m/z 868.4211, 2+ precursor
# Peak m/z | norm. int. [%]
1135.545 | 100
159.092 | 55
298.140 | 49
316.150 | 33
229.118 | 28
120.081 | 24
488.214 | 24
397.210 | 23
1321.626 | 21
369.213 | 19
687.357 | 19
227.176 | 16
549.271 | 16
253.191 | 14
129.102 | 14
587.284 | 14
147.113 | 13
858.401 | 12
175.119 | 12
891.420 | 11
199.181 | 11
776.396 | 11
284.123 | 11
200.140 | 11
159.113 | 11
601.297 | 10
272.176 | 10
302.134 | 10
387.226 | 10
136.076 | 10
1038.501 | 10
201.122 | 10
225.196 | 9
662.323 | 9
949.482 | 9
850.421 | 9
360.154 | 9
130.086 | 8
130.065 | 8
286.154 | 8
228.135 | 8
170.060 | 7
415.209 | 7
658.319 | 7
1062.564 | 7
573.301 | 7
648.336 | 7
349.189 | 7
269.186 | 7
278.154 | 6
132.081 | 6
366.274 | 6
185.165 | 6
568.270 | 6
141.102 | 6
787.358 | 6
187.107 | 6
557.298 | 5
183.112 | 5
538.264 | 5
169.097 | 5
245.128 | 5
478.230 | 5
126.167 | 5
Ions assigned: imm F (120.081), y(1)-H2O (129.102), y(1)-NH3 (130.086), y(1) (147.113), imm W (159.092), int. SV-CO (159.113), int. SV-H2O (169.097), int. SV (187.107), int. QV-CO (200.140), a(2) (201.122), int. QV (228.135), b(2) (229.118), int. PF (245.128), y(2) (278.154), int. DSV-H2O (284.123), int. VW (286.154), b(3)-H2O (298.140), int. DSV (302.134), b(3) (316.150), y(3) (349.189), int. PFD (360.154), b(4)-H2O (397.210), y(4) (478.230), int. DSVW (488.214), y(5) (549.271), y(10)++ (568.270), a(5) (573.301), int. PFDQV (587.284), b(5) (601.297), y(6) (648.336), int. PFDQVA (658.319), y(7) (776.396), y(8) (891.420), y(9) (1038.501), y(10) (1135.545), y(11) (1321.626)
Sequence: IDSVWPFDQVAEAMK (confidence 99%)
Modifications: none | Calculated mass: 1734.8287 Da | Precursor error: -0.6 ppm | Backbone bonds with an ion: 13 of 14 | Organism: Taeniopygia guttata | Neutral mass: 1734.828 Da | Order not fixed by the main ion series: I1-D2

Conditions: The biological source of the sample is Taeniopygia guttata. Digestion: trypsin. The peptide ions were fragmented by HCD; the mass spectrometer was Q Exactive.